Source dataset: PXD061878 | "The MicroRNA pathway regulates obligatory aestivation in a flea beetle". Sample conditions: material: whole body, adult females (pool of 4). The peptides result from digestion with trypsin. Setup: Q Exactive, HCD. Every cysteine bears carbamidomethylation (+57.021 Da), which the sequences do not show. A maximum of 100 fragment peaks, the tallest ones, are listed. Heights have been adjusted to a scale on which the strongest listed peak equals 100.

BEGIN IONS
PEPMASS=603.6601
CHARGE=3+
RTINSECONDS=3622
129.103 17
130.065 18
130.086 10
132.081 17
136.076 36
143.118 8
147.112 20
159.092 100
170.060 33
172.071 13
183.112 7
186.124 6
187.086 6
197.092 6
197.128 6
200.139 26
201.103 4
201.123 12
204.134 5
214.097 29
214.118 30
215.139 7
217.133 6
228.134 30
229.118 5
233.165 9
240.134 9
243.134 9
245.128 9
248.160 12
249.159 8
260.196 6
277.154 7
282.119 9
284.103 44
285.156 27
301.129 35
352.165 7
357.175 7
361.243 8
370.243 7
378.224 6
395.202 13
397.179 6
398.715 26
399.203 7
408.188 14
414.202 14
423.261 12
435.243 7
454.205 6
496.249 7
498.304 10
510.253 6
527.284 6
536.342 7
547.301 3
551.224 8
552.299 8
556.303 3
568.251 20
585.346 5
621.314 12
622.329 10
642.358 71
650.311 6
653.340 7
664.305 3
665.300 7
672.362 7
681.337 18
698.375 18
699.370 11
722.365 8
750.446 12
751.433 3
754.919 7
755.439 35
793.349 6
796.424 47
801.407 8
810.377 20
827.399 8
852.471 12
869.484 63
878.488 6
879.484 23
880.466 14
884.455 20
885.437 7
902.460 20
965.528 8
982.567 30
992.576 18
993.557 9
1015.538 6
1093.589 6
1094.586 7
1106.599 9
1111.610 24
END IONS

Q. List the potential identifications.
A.
1. WNLGNIEINLGSHLTK (prob. 0.99)

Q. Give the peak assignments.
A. [(129.103, "y1-H2O"), (130.086, "y1-NH3"), (147.112, "y1"), (159.092, "W immonium"), (172.071, "internal GN"), (197.128, "internal LT-H2O"), (200.139, "internal NL-CO"), (215.139, "internal LT"), (228.134, "internal NL"), (243.134, "internal IE"), (248.160, "y2"), (282.119, "internal GSH"), (284.103, "b2-NH3"), (285.156, "internal NLG"), (301.129, "b2"), (357.175, "internal NIE"), (361.243, "y3"), (378.224, "y7^2+"), (395.202, "internal LGSH"), (435.243, "y8^2+"), (454.205, "b4-NH3"), (498.304, "y4"), (547.301, "y10-H2O^2+"), (556.303, "y10^2+"), (568.251, "b5-NH3"), (642.358, "y6"), (681.337, "b6-NH3"), (754.919, "y14^2+"), (755.439, "y7"), (810.377, "b7-NH3"), (827.399, "b7"), (869.484, "y8"), (982.567, "y9"), (1093.589, "y10-H2O"), (1094.586, "y10-NH3"), (1111.610, "y10")]
Apparently also in the isolation window: KGPLFEETLPFYIEK (3+), giving b2 186.124, y4 552.299, y5 699.370, y6 796.424, b8 902.460, b9 1015.538